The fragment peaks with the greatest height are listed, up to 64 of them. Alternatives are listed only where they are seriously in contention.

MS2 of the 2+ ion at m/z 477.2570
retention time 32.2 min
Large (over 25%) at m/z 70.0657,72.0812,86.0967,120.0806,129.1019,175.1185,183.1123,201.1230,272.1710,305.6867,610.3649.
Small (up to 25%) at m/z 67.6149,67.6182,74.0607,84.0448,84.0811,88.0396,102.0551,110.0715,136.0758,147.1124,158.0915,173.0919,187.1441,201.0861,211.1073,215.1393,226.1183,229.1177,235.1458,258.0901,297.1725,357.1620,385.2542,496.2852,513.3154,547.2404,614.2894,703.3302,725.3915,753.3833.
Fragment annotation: 175.1185 [y1 +R]; 272.1710 [y2 +P]; 385.2542 [y3 +L]; 513.3154 [y4 +Q]; 610.3649 [y5 +P]; 305.6867 [y5^2]; 725.3915 [y6 +D]; 229.1177 [b2 +EV]; 158.0915 [y1-17]; 496.2852 [y4-17]; 297.1725 [y5-17^2]; 211.1073 [b2-18]; 102.0551 [a1]; 201.1230 [a2]; 226.1183 [internal PQ]; 70.0657 [immonium P]; 72.0812 [immonium V]; 84.0448 [immonium E-18]; 86.0967 [immonium L/I]; 88.0396 [immonium D]
Sequences that fit:
1) EVDPQLPR	99%
Chemical formula: C41H68N12O14; Monoisotopic mass: 952.4978 Da; Precursor mass error: +1.7 ppm; Explained intensity: 66%; Bond coverage: 6 of 7; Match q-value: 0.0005; Protein: Protein Niban 3 (NIBAN3, Q86XR2); Location: 371-378; Species: Homo sapiens; Neutral mass: 952.499 Da; Residues the ladder does not order: E1-V2

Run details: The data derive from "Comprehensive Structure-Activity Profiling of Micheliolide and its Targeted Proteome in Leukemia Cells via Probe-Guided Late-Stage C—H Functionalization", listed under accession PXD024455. organism=Homo sapiens. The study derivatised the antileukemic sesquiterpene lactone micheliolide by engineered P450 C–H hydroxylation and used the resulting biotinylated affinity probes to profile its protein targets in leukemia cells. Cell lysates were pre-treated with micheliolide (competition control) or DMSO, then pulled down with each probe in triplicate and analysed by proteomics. Digest: trypsin. Instrument: Q Exactive Plus (fragmentation by HCD).